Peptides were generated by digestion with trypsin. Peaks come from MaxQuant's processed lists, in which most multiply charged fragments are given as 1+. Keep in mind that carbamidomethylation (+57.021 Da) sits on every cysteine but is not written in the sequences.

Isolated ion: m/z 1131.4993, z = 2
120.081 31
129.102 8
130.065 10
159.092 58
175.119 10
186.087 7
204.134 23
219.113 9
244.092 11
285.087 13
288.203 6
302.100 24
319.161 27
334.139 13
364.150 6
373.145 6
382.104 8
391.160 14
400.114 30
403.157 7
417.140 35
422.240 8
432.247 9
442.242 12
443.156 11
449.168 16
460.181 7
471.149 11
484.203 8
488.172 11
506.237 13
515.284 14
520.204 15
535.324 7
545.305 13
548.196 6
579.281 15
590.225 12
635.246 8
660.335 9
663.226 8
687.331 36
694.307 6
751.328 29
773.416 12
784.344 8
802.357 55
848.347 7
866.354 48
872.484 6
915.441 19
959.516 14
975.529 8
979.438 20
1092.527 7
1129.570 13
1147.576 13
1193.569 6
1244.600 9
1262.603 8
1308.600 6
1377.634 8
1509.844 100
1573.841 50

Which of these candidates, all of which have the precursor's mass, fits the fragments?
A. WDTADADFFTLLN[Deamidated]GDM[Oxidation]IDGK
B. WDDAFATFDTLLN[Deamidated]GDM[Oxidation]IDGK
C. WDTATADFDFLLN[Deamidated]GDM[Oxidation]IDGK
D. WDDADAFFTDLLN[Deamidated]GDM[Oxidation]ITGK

Choice B (WDDAFATFDTLLN[Deamidated]GDM[Oxidation]IDGK).

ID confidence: near certain
Fragment ions: W immonium 159.092, y8-CH4SO 802.357, y8 866.354, y7-CH4SO 687.331, b3 417.140, F immonium 120.081, y7 751.328, y3 319.161, int(DDA) 302.100, y2 204.134, y9 979.438, y9-CH4SO 915.441, int(DDAF) 449.168, y5 579.281, y5-CH4SO 515.284, y11-CH4SO 1129.570, int(DAF) 334.139, b4 488.172, y12-CH4SO 1244.600, y4 432.247, b5 635.246, y1-H2O 129.102, a4 460.181, y8-H2O 848.347, y10 1092.527, y11 1193.569, int(TFD) 364.150, y6 694.307, y12 1308.600